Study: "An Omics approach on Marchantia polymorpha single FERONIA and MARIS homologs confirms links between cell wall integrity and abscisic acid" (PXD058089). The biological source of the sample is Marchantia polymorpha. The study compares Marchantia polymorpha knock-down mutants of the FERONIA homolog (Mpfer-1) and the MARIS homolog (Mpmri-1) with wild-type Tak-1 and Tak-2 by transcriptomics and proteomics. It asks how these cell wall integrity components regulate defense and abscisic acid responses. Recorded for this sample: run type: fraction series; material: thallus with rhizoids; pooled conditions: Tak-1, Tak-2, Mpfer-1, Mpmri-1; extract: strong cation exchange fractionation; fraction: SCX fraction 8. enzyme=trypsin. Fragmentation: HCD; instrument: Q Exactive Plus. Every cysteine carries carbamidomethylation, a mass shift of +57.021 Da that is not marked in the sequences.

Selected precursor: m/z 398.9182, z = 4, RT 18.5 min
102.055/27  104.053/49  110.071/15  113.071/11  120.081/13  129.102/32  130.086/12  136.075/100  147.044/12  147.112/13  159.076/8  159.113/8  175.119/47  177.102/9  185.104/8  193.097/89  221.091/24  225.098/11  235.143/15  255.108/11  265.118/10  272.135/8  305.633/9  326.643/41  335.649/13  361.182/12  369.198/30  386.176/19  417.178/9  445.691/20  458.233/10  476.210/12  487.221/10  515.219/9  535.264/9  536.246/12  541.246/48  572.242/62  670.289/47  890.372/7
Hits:
1. DRNEGMGYEGDGHR (prob. 99%)
Molecular formula: C62H93N23O25S | Theoretical neutral mass: 1591.6434 Da | Precursor error: +0.2 ppm | Intensity explained: 76% | Bonds covered: 10 of 13 | Organism: Marchantia polymorpha | Stretches of unproven order: D1-R2, G10-D11, G12-H13
Marked peaks: 175.119 y1 | 369.198 y3 | 185.104 y3^2 | 541.246 y5 | 670.289 y6 | 335.649 y6^2 | 417.178 y7^2 | 890.372 y8 | 445.691 y8^2 | 272.135 b2 | 386.176 b3 | 515.219 b4 | 572.242 b5 | 326.643 y6-H2O^2 | 255.108 b2-NH3 | 487.221 a4 | 193.097 int. GY-CO | 221.091 int. GY | 102.055 imm(E) | 104.053 imm(M) | 110.071 imm(H) | 136.075 imm(Y)